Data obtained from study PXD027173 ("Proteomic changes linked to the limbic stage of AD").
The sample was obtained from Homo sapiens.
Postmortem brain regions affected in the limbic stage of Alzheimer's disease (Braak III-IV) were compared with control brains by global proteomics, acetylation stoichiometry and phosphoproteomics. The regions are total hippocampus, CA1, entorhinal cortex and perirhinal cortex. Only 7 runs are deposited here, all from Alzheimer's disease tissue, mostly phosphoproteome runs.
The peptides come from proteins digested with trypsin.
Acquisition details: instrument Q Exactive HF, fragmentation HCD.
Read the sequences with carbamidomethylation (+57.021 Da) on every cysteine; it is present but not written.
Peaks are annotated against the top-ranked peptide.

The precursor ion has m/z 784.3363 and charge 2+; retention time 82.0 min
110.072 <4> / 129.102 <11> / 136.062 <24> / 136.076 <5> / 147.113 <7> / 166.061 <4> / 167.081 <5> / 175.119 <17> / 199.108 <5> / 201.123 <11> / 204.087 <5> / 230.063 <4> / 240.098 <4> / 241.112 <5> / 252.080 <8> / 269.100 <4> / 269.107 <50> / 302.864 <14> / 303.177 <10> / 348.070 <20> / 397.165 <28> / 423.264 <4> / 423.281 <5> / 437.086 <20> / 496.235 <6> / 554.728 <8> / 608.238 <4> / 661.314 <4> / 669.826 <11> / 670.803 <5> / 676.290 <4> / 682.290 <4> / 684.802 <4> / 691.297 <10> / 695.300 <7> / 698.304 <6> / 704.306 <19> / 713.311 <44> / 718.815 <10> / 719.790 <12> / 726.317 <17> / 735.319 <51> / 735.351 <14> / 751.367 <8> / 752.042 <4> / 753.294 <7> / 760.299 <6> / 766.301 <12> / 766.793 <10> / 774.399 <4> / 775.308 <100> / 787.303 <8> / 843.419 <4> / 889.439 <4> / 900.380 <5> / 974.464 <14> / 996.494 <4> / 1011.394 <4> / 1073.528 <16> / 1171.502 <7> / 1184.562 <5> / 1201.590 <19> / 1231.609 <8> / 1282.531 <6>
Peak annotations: y1 175.12, y5 661.31, y6 774.40, y9 1171.50, y11^2 718.82, b2 269.11, b3 397.17, b4 496.24, y7-H3PO4 843.42, y8-H3PO4 974.46, y9-H3PO4 1073.53, y10-H3PO4 1201.59, y10-NH3 1282.53, y11-H3PO4^2 669.83, a2 241.11, prec-H3PO4^2 735.35, Imm-H 110.07
Peptide candidates: {"MHQVMS[Phospho]IEEVER": "confident"}
Modified residues: phosphorylation on S6 | Formula: C61H103N18O24PS2 | Monoisotopic mass: 1566.6572 Da | Intensity explained: 29% | Cleavages seen: 7 of 11 | From protein: Charged multivesicular body protein 6 (CHMP6, Q96FZ7) | Taxon: Homo sapiens | Observed mass: 1566.658 Da